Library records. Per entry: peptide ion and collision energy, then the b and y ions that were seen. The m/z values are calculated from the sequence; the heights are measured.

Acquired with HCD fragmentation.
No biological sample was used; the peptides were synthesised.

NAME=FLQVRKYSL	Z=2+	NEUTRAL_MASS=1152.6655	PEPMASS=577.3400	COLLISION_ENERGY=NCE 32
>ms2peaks
132.102 6 <y1>; 219.134 16 <y2>; 261.160 13 <b2>; 382.197 2 <y3>; 389.218 9 <b3>
447.264 24 <y7++>; 468.277 12 <b7++>; 503.806 26 <y8++>; 510.292 5 <y4>; 511.793 9 <b8++>
644.388 4 <b5>; 666.393 14 <y5>; 765.462 34 <y6>; 772.483 18 <b6>; 893.520 100 <y7>
935.546 8 <b7>; 1006.604 14 <y8>

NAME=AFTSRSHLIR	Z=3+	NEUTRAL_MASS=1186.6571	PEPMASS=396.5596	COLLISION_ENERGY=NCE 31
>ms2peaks
175.119 15 <y1>; 219.113 4 <b2>; 269.677 1 <y4++>; 288.203 3 <y2>; 391.243 2 <y6++>
401.287 5 <y3>; 434.759 16 <y7++>; 485.283 100 <y8++>; 538.346 2 <y4>; 558.817 36 <y9++>
625.378 5 <y5>

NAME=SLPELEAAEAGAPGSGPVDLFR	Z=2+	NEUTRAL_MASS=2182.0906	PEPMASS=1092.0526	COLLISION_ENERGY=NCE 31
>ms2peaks
175.119 10 <y1>; 201.123 3 <b2>; 322.187 3 <y2>; 427.219 3 <b4>; 435.271 18 <y3>
550.298 5 <y4>; 669.345 5 <b6>; 722.365 11 <y15++>; 746.420 4 <y6>; 803.441 6 <y7>
940.462 8 <b9>; 991.995 6 <y20++>; 1011.499 3 <b10>; 1044.547 100 <y10>; 1115.584 15 <y11>
1172.606 46 <y12>; 1243.643 32 <y13>; 1372.686 21 <y14>; 1443.723 15 <y15>; 1514.760 15 <y16>
1643.802 8 <y17>; 1748.834 5 <b19>

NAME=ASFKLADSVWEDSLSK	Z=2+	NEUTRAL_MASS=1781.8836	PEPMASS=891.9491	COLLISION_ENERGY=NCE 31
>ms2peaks
147.113 21 <y1>; 159.076 4 <b2>; 234.145 40 <y2>; 306.145 5 <b3>; 347.229 13 <y3>
434.261 46 <y4>; 547.324 61 <b5>; 549.288 32 <y5>; 553.287 4 <b10++>; 618.361 24 <b6>
675.322 3 <b12++>; 675.333 3 <y12++>; 678.330 27 <y6>; 733.388 21 <b7>; 739.380 28 <y13++>
812.914 11 <y14++>; 820.420 5 <b8>; 856.430 5 <y15++>; 864.410 60 <y7>; 919.488 16 <b9>
963.478 15 <y8>; 1050.510 45 <y9>; 1105.568 5 <b10>; 1165.537 48 <y10>; 1234.610 3 <b11>
1236.574 100 <y11>; 1349.637 87 <b12>; 1349.658 87 <y12>; 1436.669 4 <b13>; 1477.753 9 <y13>
1636.785 2 <b15>

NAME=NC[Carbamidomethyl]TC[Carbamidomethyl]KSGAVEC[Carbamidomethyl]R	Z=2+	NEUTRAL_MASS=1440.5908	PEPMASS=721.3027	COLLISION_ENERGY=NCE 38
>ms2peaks
175.119 90 <y1>; 275.081 35 <b2>; 335.150 34 <y2>; 464.192 14 <y3>; 563.261 19 <y4>
691.319 43 <y6>; 778.351 100 <y7>; 906.446 25 <y8>; 1066.477 24 <y9>; 1167.525 24 <y10>

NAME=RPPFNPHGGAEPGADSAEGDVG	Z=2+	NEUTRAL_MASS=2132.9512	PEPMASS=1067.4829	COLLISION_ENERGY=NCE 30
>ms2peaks
254.161 7 <b2>; 498.282 8 <b4>; 580.783 16 <b11++>; 612.325 19 <b5>; 693.339 11 <b14++>
750.853 33 <b15++>; 794.369 11 <b16++>; 829.887 13 <b17++>; 846.437 25 <b7>; 894.408 31 <b18++>
922.919 12 <b19++>; 974.406 34 <y11>; 980.433 100 <b20++>; 1029.967 11 <b21++>; 1031.517 17 <b10>
1160.560 93 <b11>; 1500.698 9 <b15>

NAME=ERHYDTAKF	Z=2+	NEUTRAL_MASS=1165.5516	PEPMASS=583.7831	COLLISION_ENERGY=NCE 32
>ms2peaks
166.086 8 <y1>; 286.151 8 <b2>; 294.181 29 <y2>; 351.154 7 <b5++>; 401.678 23 <b6++>
423.210 9 <b3>; 501.244 26 <b8++>; 701.300 48 <b5>; 802.348 25 <b6>; 873.385 100 <b7>

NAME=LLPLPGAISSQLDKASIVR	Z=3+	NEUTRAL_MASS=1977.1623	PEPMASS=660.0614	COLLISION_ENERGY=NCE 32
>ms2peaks
175.119 3 <y1>; 227.175 8 <b2>; 274.187 1 <y2>; 324.228 3 <b3>; 337.221 1 <y6++>
387.271 1 <y3>; 394.735 1 <y7++>; 437.312 1 <b4>; 451.277 1 <y8++>; 474.303 2 <y4>
545.341 3 <y5>; 558.822 1 <y10++>; 602.338 6 <y11++>; 658.880 5 <y12++>; 673.436 5 <y6>
694.399 5 <y13++>; 722.910 12 <y14++>; 771.436 100 <y15++>; 788.462 5 <y7>; 827.978 5 <y16++>
876.504 9 <y17++>; 901.547 4 <y8>; 902.533 1 <b18++>; 1029.605 3 <y9>; 1116.637 5 <y10>
1203.669 10 <y11>; 1316.753 2 <y12>; 1444.812 1 <y14>; 1541.865 2 <y15>

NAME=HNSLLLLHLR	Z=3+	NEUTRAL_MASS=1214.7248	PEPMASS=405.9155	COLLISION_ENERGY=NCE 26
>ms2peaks
175.119 29 <y1>; 213.135 32 <y3++>; 252.109 17 <b2>; 269.677 29 <y4++>; 283.158 4 <b5++>
288.203 67 <y2>; 326.219 19 <y5++>; 339.141 11 <b3>; 382.761 5 <y6++>; 396.242 4 <b7++>
425.262 100 <y3>; 452.225 44 <b4>; 482.819 4 <y8++>; 538.346 73 <y4>; 539.840 12 <y9++>
565.309 79 <b5>; 651.430 46 <y5>; 678.393 46 <b6>; 764.514 14 <y6>; 791.477 9 <b7>

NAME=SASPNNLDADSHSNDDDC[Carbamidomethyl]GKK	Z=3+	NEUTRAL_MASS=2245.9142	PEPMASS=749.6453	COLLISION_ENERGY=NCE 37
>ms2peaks
147.113 21 <y1>; 159.076 100 <b2>; 246.108 28 <b3>; 275.208 16 <y2>; 332.229 13 <y3>
492.260 66 <y4>; 588.241 23 <y10++>; 607.287 34 <y5>; 631.757 31 <y11++>; 689.270 15 <y12++>
722.314 22 <y6>; 724.789 26 <y13++>; 782.302 56 <y14++>; 837.341 17 <y7>; 838.844 25 <y15++>
895.866 35 <y16++>; 951.384 29 <y8>; 952.887 29 <y17++>; 1001.414 20 <y18++>; 1038.416 78 <y9>
1175.475 12 <y10>; 1262.507 28 <y11>; 1377.534 14 <y12>; 1448.571 14 <y13>; 1563.598 15 <y14>

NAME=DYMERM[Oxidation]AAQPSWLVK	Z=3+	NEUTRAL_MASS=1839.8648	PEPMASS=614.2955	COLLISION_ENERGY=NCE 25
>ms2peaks
147.113 19 <y1>; 246.181 5 <y2>; 279.098 26 <b2>; 359.265 3 <y3>; 365.218 25 <y6++>
410.138 3 <b3>; 421.662 9 <b6++>; 429.248 2 <y7++>; 457.181 21 <b7++>; 492.699 25 <b8++>
556.729 17 <b9++>; 632.377 4 <y5>; 651.853 6 <y11++>; 716.374 20 <y12++>; 729.429 100 <y6>
781.895 66 <y13++>; 842.317 4 <b6>; 857.488 19 <y7>; 913.354 9 <b7>; 928.525 5 <y8>
984.391 19 <b8>; 1112.450 7 <b9>

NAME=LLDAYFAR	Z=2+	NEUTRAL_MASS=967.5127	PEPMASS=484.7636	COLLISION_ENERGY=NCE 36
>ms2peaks
175.119 24 <y1>; 227.175 11 <b2>; 246.156 5 <y2>; 342.202 6 <b3>; 393.224 11 <y3>
556.288 18 <y4>; 627.325 57 <y5>; 742.352 100 <y6>; 855.436 19 <y7>

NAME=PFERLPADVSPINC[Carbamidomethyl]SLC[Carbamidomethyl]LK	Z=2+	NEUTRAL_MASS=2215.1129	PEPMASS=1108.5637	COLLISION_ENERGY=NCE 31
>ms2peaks
147.113 6 <y1>; 245.128 5 <b2>; 260.197 14 <y2>; 420.228 45 <y3>; 530.272 19 <b4>
533.312 14 <y4>; 596.297 5 <y10++>; 605.317 5 <b11++>; 620.344 13 <y5>; 643.356 24 <b5>
661.859 4 <b12++>; 718.880 7 <b13++>; 780.374 21 <y6>; 798.896 7 <b14++>; 811.446 6 <b7>
842.412 7 <b15++>; 894.417 17 <y7>; 898.954 10 <b16++>; 921.982 10 <y16++>; 926.473 100 <b8>
978.969 18 <b17++>; 986.503 11 <y17++>; 1025.542 32 <b9>; 1035.511 12 <b18++>; 1060.037 6 <y18++>
1104.554 38 <y9>; 1112.573 56 <b10>; 1191.586 17 <y10>; 1290.654 37 <y11>; 1322.710 26 <b12>
1405.681 5 <y12>; 1436.753 19 <b13>; 1573.771 24 <y14>; 1683.816 6 <b15>; 1686.855 6 <y15>
1796.900 20 <b16>